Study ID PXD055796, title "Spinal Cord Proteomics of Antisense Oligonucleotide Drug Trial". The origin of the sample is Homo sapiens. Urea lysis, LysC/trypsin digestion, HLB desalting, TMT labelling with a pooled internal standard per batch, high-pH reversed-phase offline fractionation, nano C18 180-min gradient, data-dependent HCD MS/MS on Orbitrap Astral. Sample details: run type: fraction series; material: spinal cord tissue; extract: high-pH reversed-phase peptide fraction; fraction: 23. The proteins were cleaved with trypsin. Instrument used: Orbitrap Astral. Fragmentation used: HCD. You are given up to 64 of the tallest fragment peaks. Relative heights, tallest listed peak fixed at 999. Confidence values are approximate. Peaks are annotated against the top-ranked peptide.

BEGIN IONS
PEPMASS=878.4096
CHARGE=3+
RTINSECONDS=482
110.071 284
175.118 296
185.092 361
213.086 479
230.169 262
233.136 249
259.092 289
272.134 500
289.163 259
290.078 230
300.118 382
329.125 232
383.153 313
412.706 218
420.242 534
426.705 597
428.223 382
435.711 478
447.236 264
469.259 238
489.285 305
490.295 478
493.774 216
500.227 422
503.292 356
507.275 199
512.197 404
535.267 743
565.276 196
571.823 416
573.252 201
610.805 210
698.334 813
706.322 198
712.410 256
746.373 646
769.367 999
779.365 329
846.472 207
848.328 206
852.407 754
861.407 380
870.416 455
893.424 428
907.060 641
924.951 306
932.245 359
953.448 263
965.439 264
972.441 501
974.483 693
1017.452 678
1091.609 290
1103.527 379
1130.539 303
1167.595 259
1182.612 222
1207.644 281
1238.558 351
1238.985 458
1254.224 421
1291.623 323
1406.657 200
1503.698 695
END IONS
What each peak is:
175.118 y1
289.163 y2
503.292 y4
746.373 y6
861.407 y7
974.483 y8
1103.527 y9
1291.623 y11
1406.657 y12
1503.698 y13
420.242 b1
535.267 b2
698.334 b3
769.367 b4
870.416 b5
1017.452 b6
1130.539 b7
272.134 y2-NH3
852.407 b5-H2O
953.448 b6-CH4SO
507.275 a2
185.092 int(PD-CO)
213.086 int(PD)
300.118 int(PDS)
Peptide candidates: {"(tmtpro)-N(deam)DYATM(ox)LPDSTEIDQDTINR": "high, 99%"}
Mods: a TMTpro tag on the N-terminus, deamidation on N1 and oxidation on M6
Elemental formula: C103[13C]7H174N26[15N]2O44S
Monoisotopic mass: 2632.2135 Da
Mass error: -2.5 ppm
Explained intensity: 48%
Species: Homo sapiens